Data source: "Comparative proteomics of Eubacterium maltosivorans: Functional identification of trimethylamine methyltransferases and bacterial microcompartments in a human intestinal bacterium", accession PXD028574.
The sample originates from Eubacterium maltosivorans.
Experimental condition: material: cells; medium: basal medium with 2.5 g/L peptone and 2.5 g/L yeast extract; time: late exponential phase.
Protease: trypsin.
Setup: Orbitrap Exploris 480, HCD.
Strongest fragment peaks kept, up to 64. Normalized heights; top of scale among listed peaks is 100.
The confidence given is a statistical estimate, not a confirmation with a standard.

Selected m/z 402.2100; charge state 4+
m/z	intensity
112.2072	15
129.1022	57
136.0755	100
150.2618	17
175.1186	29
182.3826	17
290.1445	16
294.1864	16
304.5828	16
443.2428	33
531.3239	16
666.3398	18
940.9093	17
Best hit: KKAYDDILSDYFK
Posterior probability: 0.90
Lower-ranked matches: nothing close
Calculated monoisotopic mass: 1604.8086 Da | Bond coverage: 3 of 12 | Protein: Nitric oxide reductase activation-like protein (CPZ25_010615, A0A4P9C8A7) | Taxon: Eubacterium maltosivorans | Observed mass: 1604.811 Da
Explained peaks: Y immonium 136.0755; b2++ 129.1022; y7++ 443.2428; y2 294.1864